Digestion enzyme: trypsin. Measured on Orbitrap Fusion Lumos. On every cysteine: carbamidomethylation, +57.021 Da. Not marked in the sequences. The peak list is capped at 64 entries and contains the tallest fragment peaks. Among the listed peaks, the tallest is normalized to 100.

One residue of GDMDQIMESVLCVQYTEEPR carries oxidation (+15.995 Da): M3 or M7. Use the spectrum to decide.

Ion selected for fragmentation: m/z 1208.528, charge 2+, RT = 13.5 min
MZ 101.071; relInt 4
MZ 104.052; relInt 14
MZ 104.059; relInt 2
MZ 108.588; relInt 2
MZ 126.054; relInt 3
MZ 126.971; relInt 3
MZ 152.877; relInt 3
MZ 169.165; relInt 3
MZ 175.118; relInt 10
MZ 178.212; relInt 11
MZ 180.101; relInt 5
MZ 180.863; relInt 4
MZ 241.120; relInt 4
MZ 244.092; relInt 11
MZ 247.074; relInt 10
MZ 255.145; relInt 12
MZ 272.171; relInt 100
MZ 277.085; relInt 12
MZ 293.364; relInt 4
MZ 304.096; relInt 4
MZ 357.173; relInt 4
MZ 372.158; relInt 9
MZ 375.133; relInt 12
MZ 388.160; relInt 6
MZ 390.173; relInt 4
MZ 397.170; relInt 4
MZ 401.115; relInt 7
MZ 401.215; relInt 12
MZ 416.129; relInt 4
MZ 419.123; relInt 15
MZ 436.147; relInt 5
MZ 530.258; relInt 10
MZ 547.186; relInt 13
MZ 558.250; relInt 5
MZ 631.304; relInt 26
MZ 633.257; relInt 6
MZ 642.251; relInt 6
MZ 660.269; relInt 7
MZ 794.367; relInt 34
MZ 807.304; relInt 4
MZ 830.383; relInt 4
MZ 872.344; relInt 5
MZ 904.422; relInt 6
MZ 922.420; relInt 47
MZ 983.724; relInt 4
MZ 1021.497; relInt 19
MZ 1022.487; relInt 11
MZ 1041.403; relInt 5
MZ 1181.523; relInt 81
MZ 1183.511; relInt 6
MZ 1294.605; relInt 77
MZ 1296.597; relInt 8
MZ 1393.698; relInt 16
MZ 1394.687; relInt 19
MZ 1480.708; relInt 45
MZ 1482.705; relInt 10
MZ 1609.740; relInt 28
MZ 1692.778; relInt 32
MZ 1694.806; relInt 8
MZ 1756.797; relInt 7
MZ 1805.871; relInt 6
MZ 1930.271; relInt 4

The modification is placed on M7, which gives GDMDQIM(ox)ESVLCVQYTEEPR. What is seen for b4 at 419.123, b5 at 547.186 and y14 at 1756.797 fits M7 and does not fit M3.

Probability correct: 0.99
Marked peaks: 101.071 [imm. Q], 104.052 [imm. M], 175.118 [y1], 244.092 [internal-DQ], 247.074 [internal-DM], 255.145 [y2-NH3], 272.171 [y2], 277.085 [internal-M(ox)E], 304.096 [b3], 375.133 [internal-MDQ], 401.115 [b4-H2O], 401.215 [y3], 419.123 [b4], 530.258 [y4], 547.186 [b5], 631.304 [y5], 642.251 [b6-H2O], 660.269 [b6], 794.367 [y6], 807.304 [b7], 872.344 [b8-CH4SO], 904.422 [y7-H2O], 922.420 [y7], 1021.497 [y8], 1181.523 [y9], 1294.605 [y10], 1393.698 [y11], 1480.708 [y12], 1609.740 [y13], 1692.778 [y14-CH4SO], 1756.797 [y14], 1805.871 [y15-CH4SO]